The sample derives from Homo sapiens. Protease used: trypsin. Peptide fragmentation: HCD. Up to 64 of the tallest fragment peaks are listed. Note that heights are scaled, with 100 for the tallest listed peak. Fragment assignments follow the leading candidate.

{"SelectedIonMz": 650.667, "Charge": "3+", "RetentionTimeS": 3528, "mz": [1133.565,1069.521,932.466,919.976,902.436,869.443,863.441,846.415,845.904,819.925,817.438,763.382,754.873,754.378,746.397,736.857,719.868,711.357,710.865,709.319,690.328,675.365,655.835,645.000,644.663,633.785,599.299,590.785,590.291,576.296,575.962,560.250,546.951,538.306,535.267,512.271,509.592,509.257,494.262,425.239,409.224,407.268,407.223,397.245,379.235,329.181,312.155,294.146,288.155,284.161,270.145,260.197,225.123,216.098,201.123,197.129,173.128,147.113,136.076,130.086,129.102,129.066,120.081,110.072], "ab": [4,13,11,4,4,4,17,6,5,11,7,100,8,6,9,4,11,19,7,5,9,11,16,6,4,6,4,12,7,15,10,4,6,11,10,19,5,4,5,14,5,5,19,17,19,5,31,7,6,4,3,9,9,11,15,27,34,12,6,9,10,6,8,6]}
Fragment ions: 147.11 -> y1 +K, 260.20 -> y2 +I, 407.27 -> y3 +F, 538.31 -> y4 +M, 675.37 -> y5 +H, 746.40 -> y6 +A, 817.44 -> y7 +A, 409.22 -> y7++, 932.47 -> y8 +D, 1069.52 -> y9 +H, 535.27 -> y9++, 599.30 -> y10++ +Q, 655.84 -> y11++ +L, 719.87 -> y12++ +Q, 763.38 -> y13++ +S, 819.93 -> y14++ +L, 546.95 -> y14+++, 863.44 -> y15++ +S, 575.96 -> y15+++, 919.98 -> y16++ +I, 225.12 -> b2 +[Gln->pyro-Glu]-QI, 312.16 -> b3 +S, 425.24 -> b4 +L, 512.27 -> b5 +S, 1133.57 -> b10, 845.90 -> b15++, 129.10 -> y1-H2O, 130.09 -> y1-NH3, 590.29 -> y10-H2O++, 590.79 -> y10-NH3++, 710.87 -> y12-H2O++, 711.36 -> y12-NH3++, 754.38 -> y13-H2O++, 754.87 -> y13-NH3++, 294.15 -> b3-H2O, 494.26 -> b5-H2O, 197.13 -> a2, 284.16 -> a3, 397.25 -> a4, 644.66 -> precursor-H2O+++, 173.13 -> int. IS-CO, 201.12 -> int. IS, 216.10 -> int. SQ, 270.15 -> int. SLS-H2O, 288.16 -> int. SLS, 329.18 -> int. LSQ, 110.07 -> imm. H, 120.08 -> imm. F, 576.30 -> y15+++ 13C, 645.00 -> precursor-H2O+++ 13C
Best candidate: [Gln->pyro-Glu]-QISLSQLQHDAAHMFIK
Match confidence: 0.99
Modifications: cyclisation to pyroglutamate on the N-terminus
Explained intensity: 86%
Neutral mass: 1948.979 Da